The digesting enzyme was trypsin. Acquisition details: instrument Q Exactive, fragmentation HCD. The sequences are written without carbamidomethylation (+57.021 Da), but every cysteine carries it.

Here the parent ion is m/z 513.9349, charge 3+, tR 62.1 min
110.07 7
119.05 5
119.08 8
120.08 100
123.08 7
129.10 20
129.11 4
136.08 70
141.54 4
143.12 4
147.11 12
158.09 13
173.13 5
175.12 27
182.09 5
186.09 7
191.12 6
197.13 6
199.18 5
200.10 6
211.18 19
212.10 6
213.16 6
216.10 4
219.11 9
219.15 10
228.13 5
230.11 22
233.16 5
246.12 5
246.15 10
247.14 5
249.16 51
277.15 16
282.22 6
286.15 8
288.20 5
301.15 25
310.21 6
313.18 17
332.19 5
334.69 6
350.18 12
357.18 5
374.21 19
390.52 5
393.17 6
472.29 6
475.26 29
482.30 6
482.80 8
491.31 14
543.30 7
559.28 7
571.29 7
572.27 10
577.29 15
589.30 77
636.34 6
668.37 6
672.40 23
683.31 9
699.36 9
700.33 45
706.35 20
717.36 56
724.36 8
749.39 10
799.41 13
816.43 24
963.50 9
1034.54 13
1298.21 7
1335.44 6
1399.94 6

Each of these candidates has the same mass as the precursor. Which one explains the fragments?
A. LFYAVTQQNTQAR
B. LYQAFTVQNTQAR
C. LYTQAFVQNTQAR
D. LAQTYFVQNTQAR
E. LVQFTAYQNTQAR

LYTQAFVQNTQAR (C). How many b and y ions match? 6 for A, 9 for B, 12 for C, 10 for D and 7 for E.

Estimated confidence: secure
Interpreted peaks: 120.08 is imm(F) | 136.08 is imm(Y) | 158.09 is y1-NH3 | 175.12 is y1 | 191.12 is int(AF-CO) | 200.10 is int(QA) | 212.10 is int(TQ-H2O) | 216.10 is int(NT) | 219.11 is int(AF) | 219.15 is int(FV-CO) | 228.13 is int(VQ) | 230.11 is int(TQ) | 246.15 is y2 | 247.14 is int(FV) | 249.16 is a2 | 277.15 is b2 | 286.15 is y5-H2O(2+) | 301.15 is int(TQA) | 350.18 is y6-H2O(2+) | 357.18 is y3-NH3 | 374.21 is y3 | 393.17 is int(YTQ) | 475.26 is y4 | 571.29 is y5-H2O | 572.27 is y5-NH3 | 577.29 is b5 | 589.30 is y5 | 699.36 is y6-H2O | 700.33 is y6-NH3 | 706.35 is b6-H2O | 717.36 is y6 | 724.36 is b6 | 799.41 is y7-NH3 | 816.43 is y7 | 963.50 is y8 | 1034.54 is y9